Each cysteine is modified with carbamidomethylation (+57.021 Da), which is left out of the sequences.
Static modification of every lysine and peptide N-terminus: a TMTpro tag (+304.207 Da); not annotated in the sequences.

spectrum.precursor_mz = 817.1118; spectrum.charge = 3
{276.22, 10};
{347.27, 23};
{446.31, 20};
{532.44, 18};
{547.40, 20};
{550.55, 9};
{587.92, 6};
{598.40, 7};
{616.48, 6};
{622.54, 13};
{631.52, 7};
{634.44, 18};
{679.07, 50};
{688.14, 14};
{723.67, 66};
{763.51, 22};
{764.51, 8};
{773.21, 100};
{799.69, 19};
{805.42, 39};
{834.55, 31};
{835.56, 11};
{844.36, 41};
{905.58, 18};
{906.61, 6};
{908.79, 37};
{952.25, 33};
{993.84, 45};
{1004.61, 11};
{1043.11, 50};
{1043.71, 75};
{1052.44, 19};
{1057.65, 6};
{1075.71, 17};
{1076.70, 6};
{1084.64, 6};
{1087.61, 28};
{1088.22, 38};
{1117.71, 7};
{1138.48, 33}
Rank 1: NIPAGSTTAGSIAVAAESTVATR, near certain
Elemental formula: C97[13C]7H178N28[15N]2O37; Theoretical neutral mass: 2448.3145 Da; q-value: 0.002; Protein match: Fe-S cluster assembly protein SufD (sufD, A0A5P2AXJ1); Species: Streptomyces venezuelae; Neutral mass: 2448.314 Da
Ions assigned:
276.22 y2
347.27 y3
446.31 y4
547.40 y5
634.44 y6
763.51 y7
834.55 y8
905.58 y9
1004.61 y10
1075.71 y11
532.44 b2
1117.71 b9
587.92 b10++
631.52 b11++
688.14 b12++
723.67 b13++
773.21 b14++
844.36 b16++
908.79 b17++
952.25 b18++
1052.44 b20++
1087.61 b21++
1138.48 b22++
616.48 y6-H2O
1057.65 y11-H2O
622.54 b11-H2O++
679.07 b12-H2O++
799.69 b15-H2O++
993.84 b19-H2O++
1043.11 b20-H2O++
764.51 y7 13C
835.56 y8 13C
906.61 y9 13C
1076.70 y11 13C

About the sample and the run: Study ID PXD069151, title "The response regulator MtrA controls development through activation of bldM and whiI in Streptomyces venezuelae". Derived from Streptomyces venezuelae. Experimental condition: strain: NRRL B-65442; material: mycelium from agar colonies; time: 5 days; mixed channels: wild type and mtrA deletion, each on MYM agar and R2YE agar; genome: NZ_CP018074.1. Proteolysis: trypsin. MS2 spectra: CID, acquired on Orbitrap Eclipse. Fragment tolerance: 0.5 m/z.